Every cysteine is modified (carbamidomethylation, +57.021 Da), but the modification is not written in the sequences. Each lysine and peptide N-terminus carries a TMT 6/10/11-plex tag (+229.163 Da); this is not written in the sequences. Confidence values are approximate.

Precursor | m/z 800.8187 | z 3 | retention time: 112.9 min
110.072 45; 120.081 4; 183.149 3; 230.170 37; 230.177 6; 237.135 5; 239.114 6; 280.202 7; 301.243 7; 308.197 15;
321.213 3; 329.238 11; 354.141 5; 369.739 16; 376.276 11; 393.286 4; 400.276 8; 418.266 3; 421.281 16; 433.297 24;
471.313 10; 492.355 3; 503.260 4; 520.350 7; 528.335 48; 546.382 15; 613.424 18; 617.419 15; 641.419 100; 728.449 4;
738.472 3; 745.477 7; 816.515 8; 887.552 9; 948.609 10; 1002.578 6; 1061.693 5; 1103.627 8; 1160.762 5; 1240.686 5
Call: VAAGLPPILVHTDAAQALGK
Estimated confidence: almost certain
Not ruled out: none found
Chemical formula: C104[13C]8H188N26[15N]2O29
Calculated mass: 2399.4306 Da
Mass error: +1.5 ppm
Bond coverage: 18 of 19
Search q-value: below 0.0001
Protein: Selenocysteine lyase (SCLY, Q96I15)
Location: 221-240
Species: Homo sapiens
Stretches of unproven order: P7-I8
Annotation: 376.28 y1 | 433.30 y2 | 546.38 y3 | 617.42 y4 | 745.48 y5 | 816.52 y6 | 887.55 y7 | 1002.58 y8 | 1103.63 y9 | 1240.69 y10 | 329.24 b1 | 400.28 b2 | 471.31 b3 | 528.34 b4 | 641.42 b5 | 738.47 b6 | 948.61 b8 | 1061.69 b9 | 1160.76 b10 | 728.45 y5-NH3 | 301.24 a1 | 613.42 a5 | 237.14 int. VH | 239.11 int. HT | 308.20 int. LPP | 354.14 int. HTD | 421.28 int. LPPI | 520.35 int. PPILV | 110.07 imm H | 230.17 intact tag

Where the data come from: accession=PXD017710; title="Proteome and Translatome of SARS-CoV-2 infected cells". Taxon: Homo sapiens. The sample: run type: fraction series; material: cells; fraction: 7. Proteins were proteolysed with trypsin. MS2 spectra: HCD, acquired on Q Exactive HF.